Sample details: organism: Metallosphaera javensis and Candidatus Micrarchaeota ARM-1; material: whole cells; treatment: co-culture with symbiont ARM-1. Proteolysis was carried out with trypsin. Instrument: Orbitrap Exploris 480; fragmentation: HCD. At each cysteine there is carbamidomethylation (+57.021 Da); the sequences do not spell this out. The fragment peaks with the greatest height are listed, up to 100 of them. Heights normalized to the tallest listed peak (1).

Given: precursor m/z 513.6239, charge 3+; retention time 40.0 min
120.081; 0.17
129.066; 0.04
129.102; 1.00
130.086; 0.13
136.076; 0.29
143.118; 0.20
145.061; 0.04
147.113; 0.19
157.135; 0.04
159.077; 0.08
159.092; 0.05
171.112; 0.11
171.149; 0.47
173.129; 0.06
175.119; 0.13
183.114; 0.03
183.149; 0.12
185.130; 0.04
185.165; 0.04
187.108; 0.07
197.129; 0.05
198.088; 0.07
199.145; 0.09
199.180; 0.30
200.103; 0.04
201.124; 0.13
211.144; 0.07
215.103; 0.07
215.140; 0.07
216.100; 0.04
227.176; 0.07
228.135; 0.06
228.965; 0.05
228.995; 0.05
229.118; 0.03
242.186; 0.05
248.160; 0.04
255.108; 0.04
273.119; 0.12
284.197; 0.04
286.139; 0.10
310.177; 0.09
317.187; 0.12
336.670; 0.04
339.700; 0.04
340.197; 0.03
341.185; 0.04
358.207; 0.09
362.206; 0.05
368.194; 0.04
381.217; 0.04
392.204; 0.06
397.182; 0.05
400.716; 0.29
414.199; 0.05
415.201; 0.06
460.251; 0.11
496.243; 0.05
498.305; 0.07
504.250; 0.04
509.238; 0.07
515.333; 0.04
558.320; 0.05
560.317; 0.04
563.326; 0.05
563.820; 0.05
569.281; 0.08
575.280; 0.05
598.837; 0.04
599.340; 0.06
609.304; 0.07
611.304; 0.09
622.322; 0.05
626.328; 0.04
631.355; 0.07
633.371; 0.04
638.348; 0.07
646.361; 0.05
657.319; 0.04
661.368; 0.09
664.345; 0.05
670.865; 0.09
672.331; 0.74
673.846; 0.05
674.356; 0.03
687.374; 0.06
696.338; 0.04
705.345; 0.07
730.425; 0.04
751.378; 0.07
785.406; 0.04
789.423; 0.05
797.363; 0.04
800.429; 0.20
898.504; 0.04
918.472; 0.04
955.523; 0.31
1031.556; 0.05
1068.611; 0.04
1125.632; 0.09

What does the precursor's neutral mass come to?
Evaluating 3 × (m/z − 1.00728) gives 1537.850 Da.

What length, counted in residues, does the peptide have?
15 residues long.

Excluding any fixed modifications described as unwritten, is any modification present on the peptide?
Yes. The peptide carries the following: methylation on K11.

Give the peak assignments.
immonium F 120.08, y1-H2O 129.10, y1-NH3 130.09, immonium Y 136.08, y1 147.11, a2 171.15, internal-GSA-H2O 198.09, b2 199.15, internal-GSA 216.10, internal-GIG 228.14, internal-GSAG 273.12, y2 310.18, y4 496.24, y10 2+ 563.33, y11 2+ 598.84, y11 2+ isotope 599.34, y5 638.35, y13 2+ 670.87, y7 898.50, y8 955.52, y9 1068.61, y10 1125.63

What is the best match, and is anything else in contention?
VVGSAGIGFIK(me)GEYK
Probability: 90%
Other candidates: none

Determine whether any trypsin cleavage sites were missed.
No site was missed.

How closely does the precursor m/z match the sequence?
The calculated value is m/z 513.6241, and the resulting error is -0.4 ppm.

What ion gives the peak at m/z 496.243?
The identity of the m/z 496.243 peak is y4: the last 4 residues (GEYK), charge 1+.

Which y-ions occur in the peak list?
y1, y2, y4, y5, y7, y8, y9, y10, y11 and y13.